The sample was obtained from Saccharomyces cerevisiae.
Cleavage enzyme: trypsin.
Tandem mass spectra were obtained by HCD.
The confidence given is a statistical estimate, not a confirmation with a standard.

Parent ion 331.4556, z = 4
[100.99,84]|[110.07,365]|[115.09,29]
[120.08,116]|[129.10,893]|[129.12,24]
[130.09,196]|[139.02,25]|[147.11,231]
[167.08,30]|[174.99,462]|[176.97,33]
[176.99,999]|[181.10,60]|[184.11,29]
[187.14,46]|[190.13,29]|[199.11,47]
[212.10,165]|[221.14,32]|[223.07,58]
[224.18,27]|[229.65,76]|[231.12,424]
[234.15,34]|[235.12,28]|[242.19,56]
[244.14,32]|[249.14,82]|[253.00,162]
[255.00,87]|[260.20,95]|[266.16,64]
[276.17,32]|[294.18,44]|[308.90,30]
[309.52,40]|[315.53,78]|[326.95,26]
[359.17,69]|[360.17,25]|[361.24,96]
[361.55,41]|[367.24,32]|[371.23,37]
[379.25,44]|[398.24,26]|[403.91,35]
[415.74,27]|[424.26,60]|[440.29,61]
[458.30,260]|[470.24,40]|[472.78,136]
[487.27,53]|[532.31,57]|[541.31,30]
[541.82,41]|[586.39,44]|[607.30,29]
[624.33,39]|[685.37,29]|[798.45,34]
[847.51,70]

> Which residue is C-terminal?
K (lysine).

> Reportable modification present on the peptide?
No modifications to list.

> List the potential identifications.
LKHPNFKPTLK
How sure: very high

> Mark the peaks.
129.10 y1-H2O
110.07 imm H
458.30 y4
147.11 y1
130.09 y1-NH3
472.78 y8++
120.08 imm F
361.24 y3
260.20 y2
315.53 y8+++
229.65 y4++
847.51 y7
359.17 int PNF
440.29 y4-H2O
424.26 y7++
532.31 b9++
242.19 b2
487.27 int PNFK
586.39 y5
379.25 b3
541.82 y9++ isotope
403.91 y10+++
367.24 y6++
221.14 y4-NH3++
541.31 y9++
685.37 int PNFKPT
190.13 b3++
224.18 b2-H2O
415.74 y7-NH3++
326.95 precursor-H2O++++

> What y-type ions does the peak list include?
y1, y2, y3, y4, y5, y6, y7, y8, y9 and y10.

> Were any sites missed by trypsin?
Yes, 1; the enzyme did not cut after K2.

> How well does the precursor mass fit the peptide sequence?
That is an error of +4.7 ppm, since the calculated m/z is 331.4540.